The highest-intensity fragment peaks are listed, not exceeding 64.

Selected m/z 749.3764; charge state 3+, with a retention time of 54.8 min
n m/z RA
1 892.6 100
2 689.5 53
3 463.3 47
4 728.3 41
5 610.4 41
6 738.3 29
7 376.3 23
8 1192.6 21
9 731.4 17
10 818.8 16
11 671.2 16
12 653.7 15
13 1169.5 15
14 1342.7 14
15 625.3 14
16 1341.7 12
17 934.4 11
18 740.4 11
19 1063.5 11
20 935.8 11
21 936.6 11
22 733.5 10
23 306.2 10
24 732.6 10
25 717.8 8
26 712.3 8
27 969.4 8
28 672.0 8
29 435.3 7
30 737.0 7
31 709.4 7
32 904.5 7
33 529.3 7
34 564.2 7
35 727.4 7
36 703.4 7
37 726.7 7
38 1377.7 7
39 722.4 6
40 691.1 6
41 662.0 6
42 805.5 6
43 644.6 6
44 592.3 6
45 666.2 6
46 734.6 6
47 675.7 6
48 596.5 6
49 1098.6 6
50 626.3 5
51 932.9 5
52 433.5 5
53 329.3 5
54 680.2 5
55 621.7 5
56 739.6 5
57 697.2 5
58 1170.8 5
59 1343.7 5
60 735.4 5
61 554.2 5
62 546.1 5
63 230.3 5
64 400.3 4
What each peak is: 376.3 = y1 +K(tmt) | 463.3 = y2 +S | 610.4 = y3 +F | 738.3 = y4 +Q | 435.3 = y5 2+ +M | 625.3 = b4 | 712.3 = b5 +S | 596.5 = b9 2+ | 653.7 = b10 2+ +D | 1377.7 = b11 +A | 689.5 = b11 2+ | 818.8 = b13 2+ +MQ | 892.6 = b14 2+ +F | 592.3 = y3-H2O | 935.8 = b15 2+ or y15-H2O 2+ | 626.3 = b4 13C
Assignment: (tmt)-QGPISSNYDDAMQFSK(tmt), probability 99%
Molecular formula: C92[13C]8H154N22[15N]2O32S
Explained intensity: 48%
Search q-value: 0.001
Taxon: Mus musculus
Order not fixed by the main ion series: Q1-I4, S6-D9

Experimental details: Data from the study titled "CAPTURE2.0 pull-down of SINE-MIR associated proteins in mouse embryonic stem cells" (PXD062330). The specimen is from Mus musculus. Sample details: strain: embryonic stem cells; material: cells; extract: CAPTURE2.0 biotin pull-down (biotinylated dCas9 with MIR-targeting sgRNAs). Peptides were produced with trypsin as the protease. Instrument: Orbitrap Eclipse; fragmentation: CID. The fragment scans are low resolution (about ±0.5 m/z).